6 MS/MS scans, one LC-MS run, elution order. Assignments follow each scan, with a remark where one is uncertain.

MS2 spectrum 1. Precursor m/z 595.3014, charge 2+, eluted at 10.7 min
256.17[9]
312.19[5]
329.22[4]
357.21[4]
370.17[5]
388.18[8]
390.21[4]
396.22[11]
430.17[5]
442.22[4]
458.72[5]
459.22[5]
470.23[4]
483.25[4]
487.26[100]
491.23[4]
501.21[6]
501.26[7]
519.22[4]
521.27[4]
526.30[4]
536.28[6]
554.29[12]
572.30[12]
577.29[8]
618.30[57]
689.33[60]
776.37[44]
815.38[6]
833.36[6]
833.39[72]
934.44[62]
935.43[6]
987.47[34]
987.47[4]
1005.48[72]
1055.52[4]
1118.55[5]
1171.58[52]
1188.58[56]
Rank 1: AIATGSAMPGASR (prob. 99%)
Calculated monoisotopic mass: 1188.5921 Da | Matched intensity: 75% | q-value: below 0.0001 | Protein: Beta-phosphoglucomutase family hydrolase (Amuc_1649, B2UM24) | Order not fixed by the main ion series: G10-R13
Annotation:
256.17  b3
329.22  a4
357.21  b4
390.21  y4
396.22  b5-H2O
458.72  y10-H2O^2
470.23  y5-NH3
483.25  b6-H2O
487.26  y5
501.26  b6
554.29  b7-H2O
572.30  b7
618.30  y6
689.33  y7
776.37  y8
815.38  y9-H2O
833.39  y9
934.44  y10
987.47  y11-H2O
1005.48  y11
1118.55  y12

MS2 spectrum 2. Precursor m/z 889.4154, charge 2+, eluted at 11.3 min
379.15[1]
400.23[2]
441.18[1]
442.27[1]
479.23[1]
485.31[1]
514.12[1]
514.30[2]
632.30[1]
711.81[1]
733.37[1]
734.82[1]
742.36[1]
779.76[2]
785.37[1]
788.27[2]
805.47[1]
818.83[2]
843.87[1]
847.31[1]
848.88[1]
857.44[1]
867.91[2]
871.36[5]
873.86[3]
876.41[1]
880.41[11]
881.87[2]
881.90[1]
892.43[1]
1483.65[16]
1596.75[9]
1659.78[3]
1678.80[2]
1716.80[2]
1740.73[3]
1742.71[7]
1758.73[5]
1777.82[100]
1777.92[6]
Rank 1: AKELAATQSHDSEDLY (prob. 60%)
Annotation:
442.27  b4
880.41  p-H2O^2
1483.65  b14
1596.75  b15
1777.82  p

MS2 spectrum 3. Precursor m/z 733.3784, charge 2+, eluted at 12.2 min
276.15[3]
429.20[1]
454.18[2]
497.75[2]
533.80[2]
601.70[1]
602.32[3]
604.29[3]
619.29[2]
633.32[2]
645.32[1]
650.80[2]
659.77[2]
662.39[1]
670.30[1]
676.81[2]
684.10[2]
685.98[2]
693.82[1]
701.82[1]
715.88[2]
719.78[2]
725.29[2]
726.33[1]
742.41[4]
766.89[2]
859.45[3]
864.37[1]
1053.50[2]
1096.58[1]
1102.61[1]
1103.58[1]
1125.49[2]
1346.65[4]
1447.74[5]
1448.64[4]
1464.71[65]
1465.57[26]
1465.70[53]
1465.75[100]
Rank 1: KDSIYAQELAAEK (prob. 60%)
Annotation:
276.15  y2
859.45  y8
1465.75  p

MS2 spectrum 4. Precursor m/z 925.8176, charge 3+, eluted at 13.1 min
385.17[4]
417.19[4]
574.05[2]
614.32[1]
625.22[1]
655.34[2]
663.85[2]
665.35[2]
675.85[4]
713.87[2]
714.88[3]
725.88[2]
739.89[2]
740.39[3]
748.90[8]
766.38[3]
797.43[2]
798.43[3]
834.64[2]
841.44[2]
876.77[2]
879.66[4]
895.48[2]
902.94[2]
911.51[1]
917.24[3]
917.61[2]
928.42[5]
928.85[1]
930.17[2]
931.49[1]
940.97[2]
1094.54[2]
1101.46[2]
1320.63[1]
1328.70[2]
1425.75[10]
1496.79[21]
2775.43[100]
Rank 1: KAADEKAPVSETVVAPSEAPAPSAPVEK (prob. 90%)
Calculated monoisotopic mass: 2774.4338 Da | Matched intensity: 77% | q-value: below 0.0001 | Protein: Uncharacterized protein (Amuc_1129, B2UR70) | Order not fixed by the main ion series: K1-T12, S17-A19, A21-K28
Annotation:
385.17  internal APSE
417.19  internal VSET
614.32  b12^2
655.34  b13-NH3^2
663.85  b13^2
675.85  y14^2
739.89  b15-H2O^2
740.39  b15-NH3^2
748.90  b15^2
797.43  b16^2
798.43  y8
895.48  y9
940.97  b19^2
1425.75  b14
1496.79  b15
2775.43  p

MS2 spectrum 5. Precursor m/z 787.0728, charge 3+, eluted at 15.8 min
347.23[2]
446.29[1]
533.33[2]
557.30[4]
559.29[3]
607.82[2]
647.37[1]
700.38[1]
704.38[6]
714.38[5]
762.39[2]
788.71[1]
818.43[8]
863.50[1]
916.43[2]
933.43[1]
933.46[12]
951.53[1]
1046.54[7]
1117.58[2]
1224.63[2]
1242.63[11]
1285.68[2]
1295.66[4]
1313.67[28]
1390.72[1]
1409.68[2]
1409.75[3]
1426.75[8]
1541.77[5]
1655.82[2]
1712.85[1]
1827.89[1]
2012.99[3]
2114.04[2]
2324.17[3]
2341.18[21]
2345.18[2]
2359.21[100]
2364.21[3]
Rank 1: ELKHELLSYEAIDNGNSVTVK (prob. 99%)
Calculated monoisotopic mass: 2358.2067 Da | Matched intensity: 84% | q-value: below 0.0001 | Protein: beta-galactosidase (Amuc_0824, B2UQC2) | Order not fixed by the main ion series: E1-L7, V20-K21
Annotation:
347.23  y3
446.29  y4
533.33  y5
557.30  b9^2
559.29  y11^2
647.37  y6
704.38  y7
762.39  b13-H2O^2
818.43  y8
863.50  b7
916.43  y9-NH3
933.46  y9
1046.54  y10
1117.58  y11
1224.63  b10-H2O
1242.63  b10
1285.68  a11
1295.66  b11-H2O
1313.67  b11
1409.68  y13
1409.75  b12-NH3
1426.75  b12
1541.77  b13
1655.82  b14
1712.85  b15
2012.99  b18
2114.04  b19
2359.21  p

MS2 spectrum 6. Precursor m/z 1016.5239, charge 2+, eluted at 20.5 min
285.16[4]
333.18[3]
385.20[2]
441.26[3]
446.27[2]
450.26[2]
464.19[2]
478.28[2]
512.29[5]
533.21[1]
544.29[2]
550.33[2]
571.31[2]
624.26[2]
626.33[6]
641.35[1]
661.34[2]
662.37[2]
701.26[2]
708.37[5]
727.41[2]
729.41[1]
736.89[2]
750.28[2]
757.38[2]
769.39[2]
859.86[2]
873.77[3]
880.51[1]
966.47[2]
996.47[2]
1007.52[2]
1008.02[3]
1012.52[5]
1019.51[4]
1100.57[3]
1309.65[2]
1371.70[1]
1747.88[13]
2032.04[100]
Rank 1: QGVPLMVAESPYVGTGIEGK (prob. 90%)
Calculated monoisotopic mass: 2031.0347 Da | Matched intensity: 75% | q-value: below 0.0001 | Protein: DNA-directed RNA polymerase subunit beta (rpoB, B2UQY2) | Order not fixed by the main ion series: Q1-V3, P4-L5, V7-S10, P11-V13, G14-G16, E18-K20
Annotation:
285.16  b3
333.18  y3
441.26  internal VPLM
446.27  y4
512.29  internal PLMVA
626.33  b6
661.34  y7
708.37  b7-NH3
769.39  y15^2
1007.52  p-H2O^2
1008.02  p-NH3^2
1012.52  b10
1371.70  b13
1747.88  y17
2032.04  p

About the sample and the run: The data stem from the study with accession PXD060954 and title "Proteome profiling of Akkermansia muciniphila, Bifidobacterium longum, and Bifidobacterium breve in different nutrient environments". Sample species: Akkermansia muciniphila ATCC BAA-835. The study asks how glycans shape growth and protein expression of Akkermansia muciniphila, Bifidobacterium breve and Bifidobacterium longum in monoculture and pairwise co-culture. Cultures were grown anaerobically for 24 h in BHI base medium alone or with glucose + N-acetylglucosamine, mucin or arabinoxylan, with three biological replicates each, and analysed by label-free proteomics. The sample: strain: ATCC BAA-835; treatment: monoculture; medium: BHI base medium; material: cell pellet; time: 24 h. enzyme=trypsin. Instrument of acquisition: timsTOF Pro.